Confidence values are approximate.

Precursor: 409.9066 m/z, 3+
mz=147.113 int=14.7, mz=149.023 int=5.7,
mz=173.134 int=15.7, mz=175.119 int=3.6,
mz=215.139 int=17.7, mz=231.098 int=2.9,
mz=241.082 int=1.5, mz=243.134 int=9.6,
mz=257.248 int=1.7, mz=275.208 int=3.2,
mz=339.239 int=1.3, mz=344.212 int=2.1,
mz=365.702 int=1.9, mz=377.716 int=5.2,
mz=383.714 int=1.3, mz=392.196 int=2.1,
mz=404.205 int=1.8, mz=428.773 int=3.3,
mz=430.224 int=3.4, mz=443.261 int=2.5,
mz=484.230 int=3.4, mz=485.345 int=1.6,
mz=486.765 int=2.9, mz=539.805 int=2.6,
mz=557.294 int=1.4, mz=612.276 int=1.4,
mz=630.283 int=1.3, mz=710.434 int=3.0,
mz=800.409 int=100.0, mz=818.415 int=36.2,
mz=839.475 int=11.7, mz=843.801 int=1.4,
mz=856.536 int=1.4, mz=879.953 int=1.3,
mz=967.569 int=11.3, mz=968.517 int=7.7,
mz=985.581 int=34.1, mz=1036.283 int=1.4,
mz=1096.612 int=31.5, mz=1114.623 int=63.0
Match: IEETNRPLKK
Confidence: 99%
Chemical formula: C53H94N16O17; Monoisotopic mass: 1226.6983 Da; Intensity explained: 47%; Backbone bonds with an ion: 6 of 9; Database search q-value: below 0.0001; Source protein: Traf2 and NCK-interacting protein kinase (Tnik, P83510); Protein's organism: Mus musculus; Observed mass: 1226.698 Da
Labelled peaks:
ion	m/z
y1+	147.113
y2+	275.208
y4+	485.345
y7+	856.536
y7++	428.773
y8+	985.581
y9+	1114.623
b2+	243.134
y8-H2O+	967.569
y9-H2O+	1096.612
a2+	215.139
internal ET	231.098
internal PLK	339.239

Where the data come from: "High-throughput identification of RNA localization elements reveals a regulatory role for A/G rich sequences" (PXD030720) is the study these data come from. In terms of species, the sample is from Mus musculus. The peptides result from digestion with trypsin. The mass spectrometer was Q Exactive HF. Fragments with a clear isotope pattern were recalculated as singly charged ions.